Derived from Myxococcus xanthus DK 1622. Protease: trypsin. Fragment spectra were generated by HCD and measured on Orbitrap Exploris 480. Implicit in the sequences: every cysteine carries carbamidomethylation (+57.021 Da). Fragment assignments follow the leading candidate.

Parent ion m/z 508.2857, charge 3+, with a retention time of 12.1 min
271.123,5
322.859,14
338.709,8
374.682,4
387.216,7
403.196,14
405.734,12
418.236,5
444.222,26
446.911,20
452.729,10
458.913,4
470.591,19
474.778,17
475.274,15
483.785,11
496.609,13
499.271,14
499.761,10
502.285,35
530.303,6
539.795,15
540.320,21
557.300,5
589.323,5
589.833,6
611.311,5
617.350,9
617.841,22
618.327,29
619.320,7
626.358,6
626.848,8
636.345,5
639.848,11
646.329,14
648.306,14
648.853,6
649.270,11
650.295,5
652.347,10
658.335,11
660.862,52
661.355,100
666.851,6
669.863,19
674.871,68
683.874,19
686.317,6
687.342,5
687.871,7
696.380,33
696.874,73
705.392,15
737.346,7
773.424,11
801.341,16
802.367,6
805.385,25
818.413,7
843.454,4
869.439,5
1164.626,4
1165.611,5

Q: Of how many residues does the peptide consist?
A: Peptide length = 14 residues.

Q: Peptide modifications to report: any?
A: No, there is none to report.

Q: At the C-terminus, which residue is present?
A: R, that is, arginine.

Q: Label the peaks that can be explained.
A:
b(8)++	405.734
y(4)+	444.222
y(12)+++	446.911
y(13)+++	470.591
y(8)-H2O++	474.778
y(8)-NH3++	475.274
y(8)++	483.785
prec-H2O+++	502.285
y(9)-NH3++	539.795
b(10)++	540.320
b(6)+	557.300
y(10)-NH3++	589.323
b(12)++	617.350
y(11)-NH3++	617.841
y(11)++	626.358
PLRPGD internal	636.345
y(12)-H2O++	660.862
y(12)-NH3++	661.355
y(12)++	669.863
b(13)++	674.871
b(7)-NH3+	696.380
y(13)-NH3++	696.874
y(13)++	705.392

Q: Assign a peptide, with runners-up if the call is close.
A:
1. LASGVERPLRPGDR (almost certain)